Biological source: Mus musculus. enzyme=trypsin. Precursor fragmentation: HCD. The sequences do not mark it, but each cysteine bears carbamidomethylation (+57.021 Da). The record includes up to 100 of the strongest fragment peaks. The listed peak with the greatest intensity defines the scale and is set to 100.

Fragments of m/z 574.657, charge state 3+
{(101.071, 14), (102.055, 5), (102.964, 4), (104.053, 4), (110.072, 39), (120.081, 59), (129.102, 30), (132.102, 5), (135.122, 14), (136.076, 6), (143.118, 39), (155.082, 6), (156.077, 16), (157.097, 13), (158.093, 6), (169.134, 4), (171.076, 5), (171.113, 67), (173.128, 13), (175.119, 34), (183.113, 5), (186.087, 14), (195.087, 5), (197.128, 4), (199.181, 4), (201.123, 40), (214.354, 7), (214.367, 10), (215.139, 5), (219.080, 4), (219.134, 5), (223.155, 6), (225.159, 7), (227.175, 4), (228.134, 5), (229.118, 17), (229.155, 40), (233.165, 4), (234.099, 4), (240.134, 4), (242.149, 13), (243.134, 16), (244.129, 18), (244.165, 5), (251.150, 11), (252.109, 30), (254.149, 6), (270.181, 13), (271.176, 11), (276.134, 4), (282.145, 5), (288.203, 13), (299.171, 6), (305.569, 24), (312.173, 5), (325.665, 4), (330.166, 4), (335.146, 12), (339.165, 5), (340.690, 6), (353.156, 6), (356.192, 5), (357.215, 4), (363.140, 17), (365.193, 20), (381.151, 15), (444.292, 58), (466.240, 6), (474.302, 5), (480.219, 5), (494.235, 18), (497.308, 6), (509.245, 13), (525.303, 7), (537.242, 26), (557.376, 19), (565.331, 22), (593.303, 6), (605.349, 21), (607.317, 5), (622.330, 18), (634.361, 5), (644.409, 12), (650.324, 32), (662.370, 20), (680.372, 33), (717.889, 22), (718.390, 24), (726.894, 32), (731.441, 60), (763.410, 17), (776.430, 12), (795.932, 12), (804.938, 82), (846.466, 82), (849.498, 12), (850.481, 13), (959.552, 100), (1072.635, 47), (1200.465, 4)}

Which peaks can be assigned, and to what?
175.119 = y(1); 288.203 = y(2); 444.292 = y(4); 557.376 = y(5); 644.409 = y(6); 731.441 = y(7); 846.466 = y(8); 959.552 = y(9); 1072.635 = y(10); 605.349 = y(11)++; 662.370 = y(13)++; 726.894 = y(14)++; 776.430 = y(15)++; 804.938 = y(16)++; 171.113 = b(2); 270.181 = b(3); 650.324 = b(7); 325.665 = b(7)++; 763.410 = b(8); 717.889 = b(15)++; 158.093 = y(1)-NH3; 271.176 = y(2)-NH3; 357.215 = y(7)-H2O++; 795.932 = y(16)-H2O++; 143.118 = a(2); 622.330 = a(7); 129.102 = GV-CO internal; 157.097 = GV internal; 173.128 = SL-CO internal; 183.113 = SL-H2O internal; 195.087 = GH internal; 199.181 = LI-CO internal; 201.123 = SL internal; 223.155 = HL-CO internal; 227.175 = LI internal; 229.118 = VE internal; 251.150 = HL internal; 252.109 = GGH internal; 365.193 = GGHL internal; 381.151 = EGGH internal; 102.055 = E immonium; 110.072 = H immonium; 718.390 = b(15)++ isotope

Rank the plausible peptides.
1) IGVEGGHLIDSSLGVLR, 99%

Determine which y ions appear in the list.
y1, y2, y4, y5, y6, y7, y8, y9, y10, y11, y13, y14, y15 and y16.